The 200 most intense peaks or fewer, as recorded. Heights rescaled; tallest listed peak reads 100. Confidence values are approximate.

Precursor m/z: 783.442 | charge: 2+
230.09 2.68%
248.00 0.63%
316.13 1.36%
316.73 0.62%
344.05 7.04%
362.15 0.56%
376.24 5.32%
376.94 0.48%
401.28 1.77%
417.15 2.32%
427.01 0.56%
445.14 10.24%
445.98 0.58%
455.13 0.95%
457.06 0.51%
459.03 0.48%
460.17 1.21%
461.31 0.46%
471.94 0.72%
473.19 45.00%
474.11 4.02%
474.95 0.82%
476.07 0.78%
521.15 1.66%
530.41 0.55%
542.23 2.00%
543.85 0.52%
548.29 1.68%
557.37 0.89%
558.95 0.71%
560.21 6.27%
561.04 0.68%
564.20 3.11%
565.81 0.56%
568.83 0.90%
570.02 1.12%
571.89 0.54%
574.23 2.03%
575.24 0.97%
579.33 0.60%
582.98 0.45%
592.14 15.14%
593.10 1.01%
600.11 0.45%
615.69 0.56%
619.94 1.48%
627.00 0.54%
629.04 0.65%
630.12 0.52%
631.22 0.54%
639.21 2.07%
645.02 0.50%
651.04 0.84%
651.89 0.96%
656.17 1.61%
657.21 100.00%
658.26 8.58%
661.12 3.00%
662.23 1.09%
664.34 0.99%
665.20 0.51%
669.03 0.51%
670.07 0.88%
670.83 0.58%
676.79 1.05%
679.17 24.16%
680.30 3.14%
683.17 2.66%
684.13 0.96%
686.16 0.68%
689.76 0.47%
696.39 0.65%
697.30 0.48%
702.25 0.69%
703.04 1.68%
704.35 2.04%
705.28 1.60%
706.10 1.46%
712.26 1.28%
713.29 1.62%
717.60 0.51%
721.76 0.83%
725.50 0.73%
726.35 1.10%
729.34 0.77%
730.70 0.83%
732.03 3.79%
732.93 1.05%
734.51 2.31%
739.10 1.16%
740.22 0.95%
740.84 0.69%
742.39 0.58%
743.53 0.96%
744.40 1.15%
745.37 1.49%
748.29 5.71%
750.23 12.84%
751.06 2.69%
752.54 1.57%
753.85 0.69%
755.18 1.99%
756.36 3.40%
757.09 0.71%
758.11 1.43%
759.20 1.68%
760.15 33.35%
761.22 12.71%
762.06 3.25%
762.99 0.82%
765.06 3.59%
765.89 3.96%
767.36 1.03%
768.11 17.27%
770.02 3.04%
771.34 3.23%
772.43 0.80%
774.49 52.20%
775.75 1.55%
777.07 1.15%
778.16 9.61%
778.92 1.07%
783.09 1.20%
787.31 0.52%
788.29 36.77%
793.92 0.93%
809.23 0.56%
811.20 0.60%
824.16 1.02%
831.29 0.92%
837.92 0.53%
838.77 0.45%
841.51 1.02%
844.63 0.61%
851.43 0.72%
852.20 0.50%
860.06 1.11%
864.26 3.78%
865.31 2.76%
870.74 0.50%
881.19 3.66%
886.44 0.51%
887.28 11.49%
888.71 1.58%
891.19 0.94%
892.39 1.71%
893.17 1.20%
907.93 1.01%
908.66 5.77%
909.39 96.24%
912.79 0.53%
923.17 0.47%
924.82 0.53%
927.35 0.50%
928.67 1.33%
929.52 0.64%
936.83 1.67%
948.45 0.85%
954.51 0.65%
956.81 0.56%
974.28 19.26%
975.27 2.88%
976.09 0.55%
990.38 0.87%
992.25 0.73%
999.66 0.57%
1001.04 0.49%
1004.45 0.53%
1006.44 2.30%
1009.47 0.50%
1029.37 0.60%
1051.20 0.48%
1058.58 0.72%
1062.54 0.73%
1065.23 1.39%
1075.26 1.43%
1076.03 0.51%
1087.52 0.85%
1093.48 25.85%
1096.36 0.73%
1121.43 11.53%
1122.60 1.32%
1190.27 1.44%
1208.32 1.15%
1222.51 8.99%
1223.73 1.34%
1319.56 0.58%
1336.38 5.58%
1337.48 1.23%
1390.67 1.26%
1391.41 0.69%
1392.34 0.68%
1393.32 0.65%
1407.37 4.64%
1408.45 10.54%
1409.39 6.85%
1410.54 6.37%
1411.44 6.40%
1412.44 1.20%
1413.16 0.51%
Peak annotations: y1 (376.24) | y2 (473.19) | y3 (560.21) | y4 (657.21) | y5 (788.29) | y6 (887.28) | y7 (974.28) | y8 (1121.43) | y9 (1222.51) | b1 (344.05) | b2 (445.14) | b3 (592.14) | b4 (679.17) | b5 (778.16) | b6 (909.39) | b7 (1006.44) | b8 (1093.48) | y3-H2O (542.23) | y4-H2O (639.21) | y5-NH3 (771.34) | b3-H2O (574.23) | b4-H2O (661.12) | a2 (417.15) | a3 (564.20) | a5 (750.23) | precursor-H2O 2+ (774.49) | b2 M+1 (445.98) | y2 M+1 (474.11) | y3 M+1 (561.04) | b3-H2O M+1 (575.24) | b3 M+1 (593.10) | y4 M+1 (658.26) | b4 M+1 (680.30) | y5-NH3 M+1 (772.43) | y7 M+1 (975.27) | y8 M+1 (1122.60)
ID: [TMT6plex]-NTFSVMPSPK[TMT6plex]
Assignment confidence: 99%
PTMs: a TMT 6/10/11-plex tag on the N-terminus and a TMT 6/10/11-plex tag on K10
Formula: C65[13C]8H118N14[15N]2O19S
Intensity explained: 66%
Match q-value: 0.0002
Specificity: one end was not made by the enzyme
Order not fixed by the main ion series: none

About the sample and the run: Material from Mus musculus was analysed. Cleavage enzyme: trypsin. Dissociation method: CID. The fragment scans are low resolution (about ±0.5 m/z).